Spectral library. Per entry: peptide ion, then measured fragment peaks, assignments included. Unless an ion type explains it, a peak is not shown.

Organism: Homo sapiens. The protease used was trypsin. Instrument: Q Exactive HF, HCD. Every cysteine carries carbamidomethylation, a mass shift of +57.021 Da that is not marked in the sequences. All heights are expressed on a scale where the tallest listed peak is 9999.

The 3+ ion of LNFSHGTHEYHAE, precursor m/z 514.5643
110.072, 9999 imm H
356.156, 2115 y3+
120.081, 1871 imm F
228.135, 1484 b2+
211.108, 1230 b2-NH3+
234.124, 1075 NF-CO internal
219.098, 1058 y2+
148.061, 1050 y1+
301.129, 1026 YH internal
209.104, 992 HA internal
540.729, 989 y9++
225.098, 917 SH internal
943.391, 839 y8+
584.249, 806 y10++
519.220, 704 y4+
273.135, 617 YH-CO internal
136.076, 589 imm Y
195.089, 567 HG internal
200.140, 520 a2+
262.119, 331 NF internal
785.325, 299 y6+
648.261, 247 y5+
657.776, 240 y11++
531.724, 224 y9-H2O++
267.108, 223 HE internal
130.050, 221 y1-H2O+
102.056, 206 imm E
412.161, 206 HEY-H2O internal
430.172, 197 HEY internal
472.195, 193 y8++
375.201, 177 b3+
Conf.: very high

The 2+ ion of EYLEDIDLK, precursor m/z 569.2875
265.118, 9999 a2+
260.197, 7895 y2+
136.076, 7851 imm Y
732.379, 6137 y6+
147.113, 4892 y1+
603.337, 4172 y5+
845.461, 3537 y7+
129.103, 3510 y1-H2O+
243.134, 3374 LE internal
358.160, 3286 LED internal
375.224, 3054 y3+
201.123, 2719 DI-CO internal
473.187, 2551 EDID internal
293.113, 2499 b2+
488.308, 2442 y4+
215.139, 2330 LE-CO internal
344.146, 2257 DID internal
102.056, 2225 a1+
714.367, 2208 y6-H2O+
229.119, 2086 DI internal
130.087, 2026 y1-NH3+
245.077, 1194 ED internal
275.103, 754 b2-H2O+
340.150, 743 LED-H2O internal
242.187, 707 y2-H2O+
388.186, 603 b3-H2O+
471.245, 505 LEDI internal
227.066, 457 ED-H2O internal
Conf.: very high

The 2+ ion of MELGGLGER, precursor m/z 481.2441
701.395, 9999 y7+
588.310, 7665 y6+
233.096, 7260 a2+
104.053, 7001 imm M
261.090, 6640 b2+
830.437, 2732 y8+
175.119, 2673 y1+
531.289, 1947 y5+
361.183, 1359 y3+
215.139, 1127 EL-CO internal
812.426, 784 y8-H2O+
228.134, 602 LGG internal
344.157, 601 y3-NH3+
171.113, 591 LG internal
158.092, 559 y1-NH3+
143.118, 485 LG-CO internal
159.077, 456 GE-CO internal
243.134, 449 EL internal
474.268, 427 y4+
102.056, 389 imm E
684.371, 365 y7-NH3+
571.285, 352 y6-NH3+
187.071, 199 GE internal
Conf.: very high

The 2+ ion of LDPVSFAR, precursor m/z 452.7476
480.257, 9999 y4+
169.134, 6772 PV-CO internal
676.378, 5556 y6+
579.325, 4245 y5+
120.081, 3125 imm F
197.129, 2158 PV internal
201.124, 2003 a2+
175.119, 1916 y1+
338.692, 1743 y6++
229.119, 1236 b2+
393.225, 424 y3+
229.130, 320 y2-NH3+
112.087, 263 imm R-NH3
284.161, 263 PVS internal
659.354, 260 y6-NH3+
246.156, 252 y2+
158.093, 249 y1-NH3+
Conf.: very high

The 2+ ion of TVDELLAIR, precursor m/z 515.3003
173.129, 9999 a2+
829.478, 5825 y7+
175.119, 1794 y1+
585.407, 1507 y5+
472.325, 1439 y4+
714.452, 1031 y6+
245.077, 961 DE internal
201.123, 858 b2+
358.163, 413 DEL internal
359.241, 355 y3+
288.205, 347 y2+
217.083, 260 DE-CO internal
158.092, 246 y1-NH3+
Conf.: very high

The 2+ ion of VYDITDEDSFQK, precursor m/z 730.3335
136.076, 9999 imm Y
235.144, 5829 a2+
378.166, 3598 b3+
969.416, 2341 y8+
120.081, 2278 imm F
263.139, 1553 b2+
509.274, 1484 y4+
1197.521, 1428 y10+
147.113, 748 y1+
275.171, 735 y2+
129.102, 713 y1-H2O+
258.145, 681 y2-NH3+
215.139, 619 IT internal
1082.500, 610 y9+
279.097, 566 YD internal
868.369, 547 y7+
130.087, 507 y1-NH3+
422.239, 480 y3+
102.056, 420 imm E
101.071, 355 imm Q
Conf.: very high